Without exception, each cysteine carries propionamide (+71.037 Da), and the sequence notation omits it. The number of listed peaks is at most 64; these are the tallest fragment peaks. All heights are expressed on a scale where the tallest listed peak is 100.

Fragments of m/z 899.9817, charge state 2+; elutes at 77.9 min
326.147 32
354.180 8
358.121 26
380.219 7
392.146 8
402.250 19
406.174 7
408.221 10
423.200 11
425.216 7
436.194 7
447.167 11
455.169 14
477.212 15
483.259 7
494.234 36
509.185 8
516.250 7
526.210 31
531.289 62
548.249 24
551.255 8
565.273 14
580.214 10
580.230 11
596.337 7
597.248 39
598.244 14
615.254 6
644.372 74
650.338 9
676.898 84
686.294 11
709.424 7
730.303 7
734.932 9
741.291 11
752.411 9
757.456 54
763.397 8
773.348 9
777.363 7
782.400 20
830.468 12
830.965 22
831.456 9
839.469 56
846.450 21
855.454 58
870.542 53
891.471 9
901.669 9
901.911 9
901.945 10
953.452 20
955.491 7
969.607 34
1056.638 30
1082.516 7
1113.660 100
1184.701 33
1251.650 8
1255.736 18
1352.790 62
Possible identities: unassigned
Neutral mass: 1797.949 Da

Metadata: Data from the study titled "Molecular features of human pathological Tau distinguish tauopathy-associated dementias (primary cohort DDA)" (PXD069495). organism=Homo sapiens. The sample: material: cerebral cortex; clinical group: chronic traumatic encephalopathy; extract: sarkosyl-insoluble fraction. The proteins underwent trypsin digestion. The measurements were made on timsTOF Pro.